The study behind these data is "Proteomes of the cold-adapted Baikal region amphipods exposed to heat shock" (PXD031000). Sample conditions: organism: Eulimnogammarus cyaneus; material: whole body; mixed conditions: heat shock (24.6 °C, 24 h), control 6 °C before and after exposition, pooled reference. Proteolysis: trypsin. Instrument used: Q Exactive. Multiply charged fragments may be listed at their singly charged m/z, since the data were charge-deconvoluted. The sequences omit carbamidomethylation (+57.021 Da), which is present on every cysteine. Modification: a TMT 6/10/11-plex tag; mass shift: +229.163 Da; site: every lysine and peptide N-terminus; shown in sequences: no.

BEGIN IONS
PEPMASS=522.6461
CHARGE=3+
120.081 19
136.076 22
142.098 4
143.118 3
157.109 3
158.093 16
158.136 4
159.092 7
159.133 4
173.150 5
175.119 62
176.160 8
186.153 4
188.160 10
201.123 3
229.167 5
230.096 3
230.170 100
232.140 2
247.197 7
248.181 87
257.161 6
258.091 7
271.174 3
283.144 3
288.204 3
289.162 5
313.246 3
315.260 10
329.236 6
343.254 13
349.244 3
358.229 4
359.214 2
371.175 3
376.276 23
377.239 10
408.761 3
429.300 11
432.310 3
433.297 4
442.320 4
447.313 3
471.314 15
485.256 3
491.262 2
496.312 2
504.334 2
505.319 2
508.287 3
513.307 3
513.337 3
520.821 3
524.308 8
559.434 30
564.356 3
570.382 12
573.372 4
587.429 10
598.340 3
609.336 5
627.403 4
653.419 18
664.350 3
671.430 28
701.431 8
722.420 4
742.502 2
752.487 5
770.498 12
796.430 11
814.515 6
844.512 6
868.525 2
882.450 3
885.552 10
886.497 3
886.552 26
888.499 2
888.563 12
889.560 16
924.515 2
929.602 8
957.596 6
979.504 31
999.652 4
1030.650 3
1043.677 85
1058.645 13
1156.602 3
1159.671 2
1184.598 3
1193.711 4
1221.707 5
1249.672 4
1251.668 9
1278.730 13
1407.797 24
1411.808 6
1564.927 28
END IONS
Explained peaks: y1 at 175.119; y2 at 288.204; y4 at 508.287; y5 at 609.336; y6 at 722.420; y7 at 882.450; y8 at 979.504; b1 at 587.429; b3 at 844.512; b4 at 957.596; b5 at 1058.645; b6 at 1221.707; b7 at 1278.730; y1-H2O at 157.109; y1-NH3 at 158.093; y2-NH3 at 271.174; y4-NH3 at 491.262; b5-H2O++ at 520.821; a1 at 559.434; a4 at 929.602; a5 at 1030.650; a6 at 1193.711; internal PCL at 371.175; immonium Y at 136.076; tag ion at 230.170
Best candidate: KPCLTYGLR (prob. 50%); KPCITYGLR (prob. 50%)
I/L variants: identical fragment masses.